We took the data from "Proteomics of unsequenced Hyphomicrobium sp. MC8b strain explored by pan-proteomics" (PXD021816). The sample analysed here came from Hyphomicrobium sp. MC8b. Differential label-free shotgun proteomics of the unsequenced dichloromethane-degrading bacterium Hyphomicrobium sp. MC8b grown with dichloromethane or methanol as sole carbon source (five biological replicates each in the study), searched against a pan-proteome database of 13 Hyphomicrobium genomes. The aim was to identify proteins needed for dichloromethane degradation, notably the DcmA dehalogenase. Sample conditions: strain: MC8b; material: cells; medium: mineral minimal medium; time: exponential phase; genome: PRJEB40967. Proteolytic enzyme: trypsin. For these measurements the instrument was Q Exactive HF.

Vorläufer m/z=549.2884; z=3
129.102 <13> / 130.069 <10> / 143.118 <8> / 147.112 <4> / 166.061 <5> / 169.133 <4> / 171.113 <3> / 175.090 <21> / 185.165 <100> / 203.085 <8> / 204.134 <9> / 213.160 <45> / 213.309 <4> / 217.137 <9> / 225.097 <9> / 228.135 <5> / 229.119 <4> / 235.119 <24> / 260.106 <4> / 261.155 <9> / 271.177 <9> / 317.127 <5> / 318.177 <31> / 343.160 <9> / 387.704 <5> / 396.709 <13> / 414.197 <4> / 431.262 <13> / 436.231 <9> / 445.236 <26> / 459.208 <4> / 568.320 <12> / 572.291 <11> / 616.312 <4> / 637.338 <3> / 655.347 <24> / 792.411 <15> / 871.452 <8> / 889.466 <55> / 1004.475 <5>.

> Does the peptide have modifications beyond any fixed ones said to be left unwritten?
No, none.

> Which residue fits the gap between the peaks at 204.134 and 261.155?
The gap amounts to 57.021; the matching residue is glycine (G) at residue mass 57.021.

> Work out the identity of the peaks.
{"147.112": "y(1) +K", "204.134": "y(2) +G", "261.155": "y(3) +G", "318.177": "y(4) +G", "431.262": "y(5) +I", "568.320": "y(6) +H", "655.347": "y(7) +S", "792.411": "y(8) +H", "396.709": "y(8)++", "889.466": "y(9) +P", "445.236": "y(9)++", "616.312": "y(13)++", "213.160": "b(2) +VI", "129.102": "y(1)-H2O", "637.338": "y(7)-H2O", "387.704": "y(8)-H2O++", "871.452": "y(9)-H2O", "436.231": "y(9)-H2O++", "185.165": "a(2)", "143.118": "internal-GI-CO", "171.113": "internal-GI", "175.090": "internal-MA-CO", "203.085": "internal-MA", "225.097": "internal-HS", "228.135": "internal-GGI", "229.119": "internal-ID", "235.119": "internal-PH", "260.106": "internal-MAG", "317.127": "internal-MAGG", "343.160": "internal-GGID", "459.208": "internal-PHSH", "572.291": "internal-PHSHI"}

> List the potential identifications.
  VIMAGGIDPHSHIGGGK, secure, 99%

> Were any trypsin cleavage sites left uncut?
Zero missed sites.